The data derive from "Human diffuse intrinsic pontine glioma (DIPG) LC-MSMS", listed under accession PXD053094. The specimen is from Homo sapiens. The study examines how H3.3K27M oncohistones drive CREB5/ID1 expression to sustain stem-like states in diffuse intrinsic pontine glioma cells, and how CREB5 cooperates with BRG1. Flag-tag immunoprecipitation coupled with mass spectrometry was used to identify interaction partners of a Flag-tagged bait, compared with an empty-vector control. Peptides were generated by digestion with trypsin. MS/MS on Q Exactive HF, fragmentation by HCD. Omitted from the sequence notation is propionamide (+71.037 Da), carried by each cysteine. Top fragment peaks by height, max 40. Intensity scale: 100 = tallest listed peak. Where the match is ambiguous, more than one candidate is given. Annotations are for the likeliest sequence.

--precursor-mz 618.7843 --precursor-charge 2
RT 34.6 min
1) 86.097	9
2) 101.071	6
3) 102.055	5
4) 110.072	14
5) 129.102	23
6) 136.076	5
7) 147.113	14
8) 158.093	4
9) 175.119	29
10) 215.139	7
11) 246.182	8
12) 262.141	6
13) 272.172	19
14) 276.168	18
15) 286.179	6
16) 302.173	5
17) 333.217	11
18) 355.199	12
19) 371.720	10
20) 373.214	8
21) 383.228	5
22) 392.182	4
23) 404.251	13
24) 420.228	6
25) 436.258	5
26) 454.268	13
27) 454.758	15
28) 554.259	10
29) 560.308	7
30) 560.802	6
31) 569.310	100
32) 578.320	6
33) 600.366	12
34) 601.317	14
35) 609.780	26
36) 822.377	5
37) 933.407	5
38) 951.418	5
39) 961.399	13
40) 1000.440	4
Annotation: 175.119 y1 +R, 276.168 y2 +T, 822.377 y7, 951.418 y8 +E, 554.259 y9²⁺ +R, 961.399 b8, 158.093 y1-NH3, 933.407 y8-H2O, 102.055 a1, 609.780 p-H2O²⁺
Match: ERESWSGETR
Estimated confidence: 99%
Alternatives: none
Modified residues: none
Chemical formula: C50H77N17O20
Calculated mass: 1235.5531 Da
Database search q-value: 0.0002
Protein match: RNA-binding protein 6 (RBM6, P78332)
Location: 641-650
Organism: Homo sapiens
Stretches of unproven order: S4-E8